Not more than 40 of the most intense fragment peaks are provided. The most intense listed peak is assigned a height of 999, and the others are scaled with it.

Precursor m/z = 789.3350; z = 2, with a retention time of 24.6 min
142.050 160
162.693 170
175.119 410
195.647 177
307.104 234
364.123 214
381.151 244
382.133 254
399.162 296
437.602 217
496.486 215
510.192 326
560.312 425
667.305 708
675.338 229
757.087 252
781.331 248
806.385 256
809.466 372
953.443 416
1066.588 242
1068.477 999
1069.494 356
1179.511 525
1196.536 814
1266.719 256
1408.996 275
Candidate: DEHQDFMDEQKR, near certain, 99%
Molecular formula: C64H96N20O25S | Error: -1.4 ppm | Cleavages seen: 8 of 11 | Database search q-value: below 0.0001 | Taxon: Homo sapiens | Observed mass: 1576.655 Da | Order taken from the database: D1-E2, E9-K11
Ion assignments:
ion	m/z
y1	175.119
y4	560.312
y5	675.338
y6	806.385
y7	953.443
y8	1068.477
y9	1196.536
y10++	667.305
b3	382.133
b4	510.192
y9-NH3	1179.511
b3-H2O	364.123
internal-HQD	381.151

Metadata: This sample is of Homo sapiens origin. Conditions of this sample: material: retinal pigment epithelium, organelle-enriched fraction; clinical group: no AMD (Minnesota Grading System stage 1). Enzyme used for proteolysis: trypsin. The instrument in this experiment was Orbitrap Fusion Lumos.